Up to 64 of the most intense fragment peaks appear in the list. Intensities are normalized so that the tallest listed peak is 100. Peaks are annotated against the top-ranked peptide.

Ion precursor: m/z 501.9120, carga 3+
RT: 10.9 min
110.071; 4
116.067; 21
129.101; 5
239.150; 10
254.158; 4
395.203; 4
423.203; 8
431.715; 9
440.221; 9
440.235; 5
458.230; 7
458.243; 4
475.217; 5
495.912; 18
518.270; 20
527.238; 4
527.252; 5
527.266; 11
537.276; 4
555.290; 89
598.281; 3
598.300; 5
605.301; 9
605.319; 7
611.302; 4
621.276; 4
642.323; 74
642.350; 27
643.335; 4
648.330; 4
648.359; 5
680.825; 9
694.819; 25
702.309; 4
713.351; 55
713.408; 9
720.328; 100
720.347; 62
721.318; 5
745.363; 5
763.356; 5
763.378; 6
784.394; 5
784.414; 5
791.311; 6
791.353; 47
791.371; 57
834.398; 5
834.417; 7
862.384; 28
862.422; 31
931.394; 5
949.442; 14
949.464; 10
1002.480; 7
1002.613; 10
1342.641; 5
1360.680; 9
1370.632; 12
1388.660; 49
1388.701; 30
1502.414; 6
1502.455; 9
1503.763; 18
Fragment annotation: 116.067 [y1], 458.230 [y4], 555.290 [y5], 642.323 [y6], 713.351 [y7], 784.394 [y8], 518.270 [b4], 605.301 [b5], 720.328 [b6], 791.371 [b7], 862.422 [b8], 431.715 [b8²⁺], 949.442 [b9], 475.217 [b9²⁺], 1388.660 [b13], 694.819 [b13²⁺], 440.221 [y4-H2O], 537.276 [y5-H2O], 239.150 [b2-NH3], 702.309 [b6-H2O], 423.203 [b8-NH3²⁺], 931.394 [b9-H2O], 1370.632 [b13-H2O], 763.378 [a7], 834.417 [a8], 495.912 [p-H2O³⁺], 254.158 [internal PR], 643.335 [y6 13C]
Sequence: VRFDSDAASPRGEP (0.99)
Modified residues: none; Molecular formula: C63H98N20O23; Calculated monoisotopic mass: 1502.7114 Da; Precursor mass error: +1.9 ppm; Cleavages seen: 8 of 13; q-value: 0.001; Measured neutral mass: 1502.714 Da

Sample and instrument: The sample is from Homo sapiens. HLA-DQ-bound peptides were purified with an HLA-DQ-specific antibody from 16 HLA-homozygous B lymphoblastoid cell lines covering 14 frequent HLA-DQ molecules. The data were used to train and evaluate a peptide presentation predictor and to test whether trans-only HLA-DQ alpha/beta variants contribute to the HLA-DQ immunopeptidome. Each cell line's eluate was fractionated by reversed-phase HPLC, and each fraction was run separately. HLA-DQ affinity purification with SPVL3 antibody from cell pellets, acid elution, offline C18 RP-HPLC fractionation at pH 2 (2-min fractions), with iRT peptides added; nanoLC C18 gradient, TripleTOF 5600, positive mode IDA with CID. Experimental condition: run type: fraction series; strain: IHW09031; material: HLA-homozygous B lymphoblastoid cells; medium: RPMI with 15% fetal bovine serum and sodium pyruvate; extract: HLA-DQ-bound peptides (SPVL3 antibody affinity eluate); fraction: RP-HPLC fraction 18. A protease was not used on the sample before the peptides were measured. MS instrument: TripleTOF 5600.